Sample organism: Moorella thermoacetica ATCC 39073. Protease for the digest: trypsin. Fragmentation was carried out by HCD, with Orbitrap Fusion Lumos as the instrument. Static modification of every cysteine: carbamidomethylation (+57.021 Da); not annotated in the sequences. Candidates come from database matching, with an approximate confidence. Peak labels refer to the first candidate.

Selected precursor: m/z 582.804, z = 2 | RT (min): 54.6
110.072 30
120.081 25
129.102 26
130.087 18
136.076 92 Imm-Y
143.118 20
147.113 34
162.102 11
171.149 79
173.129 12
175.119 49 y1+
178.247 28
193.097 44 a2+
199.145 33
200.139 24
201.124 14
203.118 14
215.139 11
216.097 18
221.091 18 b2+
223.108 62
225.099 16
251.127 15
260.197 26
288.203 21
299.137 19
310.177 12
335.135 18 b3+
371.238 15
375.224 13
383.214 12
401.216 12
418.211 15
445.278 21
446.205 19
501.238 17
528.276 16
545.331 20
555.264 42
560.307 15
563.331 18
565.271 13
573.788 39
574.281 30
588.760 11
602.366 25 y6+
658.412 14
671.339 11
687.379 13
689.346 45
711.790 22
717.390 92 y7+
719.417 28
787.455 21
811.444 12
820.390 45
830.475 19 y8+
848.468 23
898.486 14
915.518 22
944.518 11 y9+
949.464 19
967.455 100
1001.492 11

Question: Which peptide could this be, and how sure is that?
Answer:
1. GYNIDSLAVGR [0.99]

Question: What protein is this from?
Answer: Acetolactate synthase small subunit (Moth_2257, Q2RG95), residues 27 to 37 (shared; other genes: 1).